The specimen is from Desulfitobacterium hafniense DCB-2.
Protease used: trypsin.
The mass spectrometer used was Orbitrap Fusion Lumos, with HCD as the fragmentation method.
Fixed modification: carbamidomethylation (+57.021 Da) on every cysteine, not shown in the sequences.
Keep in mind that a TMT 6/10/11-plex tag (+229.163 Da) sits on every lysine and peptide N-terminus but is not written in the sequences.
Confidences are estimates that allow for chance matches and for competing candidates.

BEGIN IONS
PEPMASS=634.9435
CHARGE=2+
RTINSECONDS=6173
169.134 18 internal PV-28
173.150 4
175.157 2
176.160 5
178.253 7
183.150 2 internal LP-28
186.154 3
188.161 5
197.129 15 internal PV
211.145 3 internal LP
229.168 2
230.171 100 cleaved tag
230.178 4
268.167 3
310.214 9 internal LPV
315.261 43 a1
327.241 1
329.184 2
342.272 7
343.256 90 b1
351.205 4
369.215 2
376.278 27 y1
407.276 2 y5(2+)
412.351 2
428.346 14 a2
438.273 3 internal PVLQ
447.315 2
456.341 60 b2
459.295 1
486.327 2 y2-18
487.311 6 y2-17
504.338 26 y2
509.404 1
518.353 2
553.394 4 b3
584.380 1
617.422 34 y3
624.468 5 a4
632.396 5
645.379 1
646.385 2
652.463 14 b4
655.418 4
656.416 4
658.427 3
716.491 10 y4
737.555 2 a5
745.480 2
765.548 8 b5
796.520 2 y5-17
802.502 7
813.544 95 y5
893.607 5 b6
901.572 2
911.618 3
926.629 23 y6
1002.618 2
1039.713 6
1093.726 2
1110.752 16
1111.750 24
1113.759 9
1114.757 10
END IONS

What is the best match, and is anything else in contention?
  LLPVLQK: confident, 99%

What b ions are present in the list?
b1, b2, b3, b4, b5 and b6.

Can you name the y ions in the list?
y1, y2, y3, y4, y5 and y6.